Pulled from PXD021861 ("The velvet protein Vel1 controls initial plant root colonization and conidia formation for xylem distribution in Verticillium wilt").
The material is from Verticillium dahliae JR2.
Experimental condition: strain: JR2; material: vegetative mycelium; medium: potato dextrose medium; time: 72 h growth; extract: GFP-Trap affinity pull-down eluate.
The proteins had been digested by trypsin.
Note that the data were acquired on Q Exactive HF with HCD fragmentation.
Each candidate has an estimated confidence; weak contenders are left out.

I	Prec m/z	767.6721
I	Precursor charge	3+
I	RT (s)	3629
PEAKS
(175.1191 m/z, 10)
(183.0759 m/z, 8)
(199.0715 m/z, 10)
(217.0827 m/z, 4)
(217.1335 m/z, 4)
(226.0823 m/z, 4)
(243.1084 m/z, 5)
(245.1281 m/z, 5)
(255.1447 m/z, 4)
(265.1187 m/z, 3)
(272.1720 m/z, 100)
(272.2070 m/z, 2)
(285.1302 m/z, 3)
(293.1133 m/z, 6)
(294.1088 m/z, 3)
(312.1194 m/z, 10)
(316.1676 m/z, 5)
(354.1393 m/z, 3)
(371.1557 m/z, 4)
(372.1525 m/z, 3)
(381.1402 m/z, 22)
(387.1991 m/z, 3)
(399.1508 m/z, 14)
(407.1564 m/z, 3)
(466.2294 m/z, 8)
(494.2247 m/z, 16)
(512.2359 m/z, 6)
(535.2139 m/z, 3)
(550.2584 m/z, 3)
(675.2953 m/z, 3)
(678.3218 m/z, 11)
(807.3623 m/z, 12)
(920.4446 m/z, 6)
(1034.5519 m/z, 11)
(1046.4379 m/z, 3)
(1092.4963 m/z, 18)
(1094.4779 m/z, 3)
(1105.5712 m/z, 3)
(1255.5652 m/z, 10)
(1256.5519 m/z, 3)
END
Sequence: [Gln->pyro-Glu]-QAESLYENQYGDLEQYDPR (high, 99%)
Mods: cyclisation to pyroglutamate on the N-terminus
Backbone bonds with an ion: 14 of 18
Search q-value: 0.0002
Protein match: CipC protein (BJF96_g9364, A0AA44W9M4)
Position in protein: 92-110
Annotation: 175.1191 [y1]; 272.1720 [y2]; 387.1991 [y3]; 550.2584 [y4]; 678.3218 [y5]; 807.3623 [y6]; 920.4446 [y7]; 1092.4963 [y9]; 1255.5652 [y10]; 183.0759 [b2]; 312.1194 [b3]; 399.1508 [b4]; 512.2359 [b5]; 675.2953 [b6]; 1046.4379 [b9]; 255.1447 [y2-17]; 294.1088 [b3-18]; 381.1402 [b4-18]; 494.2247 [b5-18]; 371.1557 [a4]; 199.0715 [ES-18 internal]; 217.0827 [ES internal]; 243.1084 [NQ internal]; 265.1187 [YE-28 internal]; 293.1133 [YE internal]; 354.1393 [ENQ-18 internal]; 372.1525 [ENQ internal]; 407.1564 [YEN internal]; 535.2139 [YENQ internal]